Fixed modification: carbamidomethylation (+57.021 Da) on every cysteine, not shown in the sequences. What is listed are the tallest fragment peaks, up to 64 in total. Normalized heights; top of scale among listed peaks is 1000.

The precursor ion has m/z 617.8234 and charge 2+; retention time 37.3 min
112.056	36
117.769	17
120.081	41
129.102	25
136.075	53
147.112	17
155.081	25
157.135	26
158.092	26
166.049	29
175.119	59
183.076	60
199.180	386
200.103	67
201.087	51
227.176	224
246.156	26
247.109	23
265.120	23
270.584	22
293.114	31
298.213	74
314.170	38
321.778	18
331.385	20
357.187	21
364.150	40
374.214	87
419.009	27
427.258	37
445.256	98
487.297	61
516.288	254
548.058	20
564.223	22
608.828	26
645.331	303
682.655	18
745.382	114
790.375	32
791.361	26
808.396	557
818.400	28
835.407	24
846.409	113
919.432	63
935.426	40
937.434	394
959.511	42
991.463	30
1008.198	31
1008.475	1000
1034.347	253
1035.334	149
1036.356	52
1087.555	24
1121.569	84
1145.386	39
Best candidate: LLAEYEAAQAR (prob. 0.99)
Modified residues: none
Monoisotopic mass: 1233.6354 Da
Error: -2.5 ppm
Explained intensity: 73%
Cleavages seen: 10 of 10
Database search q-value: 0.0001
Protein: C2 calcium-dependent domain containing 4C (C2cd4c, A0ABK0LDH7)
Species: Rattus norvegicus
Observed mass: 1233.632 Da
Marked peaks: 1008.475: y9; 808.396: y7; 937.434: y8; 199.180: a2; 645.331: y6; 516.288: y5; 227.176: b2; 445.256: y4; 374.214: y3; 1121.569: y10; 298.213: b3; 200.103: AQ internal; 919.432: y8-H2O; 183.076: AE-H2O internal; 175.119: y1; 136.075: imm Y; 201.087: AE internal; 364.150: AEY internal; 314.170: LAE internal; 427.258: b4; 293.114: EY internal; 158.092: y1-NH3; 246.156: y2; 265.120: EY-CO internal; 357.187: y3-NH3

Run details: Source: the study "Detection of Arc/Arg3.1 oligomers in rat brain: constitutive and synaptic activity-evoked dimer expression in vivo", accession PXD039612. Derived from Rattus norvegicus. DSG-crosslinked tissue lysates immunoprecipitated (anti-Arc antibody or nanobody), SDS-PAGE, Coomassie-stained bands excised, in-gel trypsin digest; nanoLC C18 with Exploris 480, FAIMS (CV -45/-65 V), DDA. The sample was digested using trypsin. Setup: Orbitrap Exploris 480, HCD.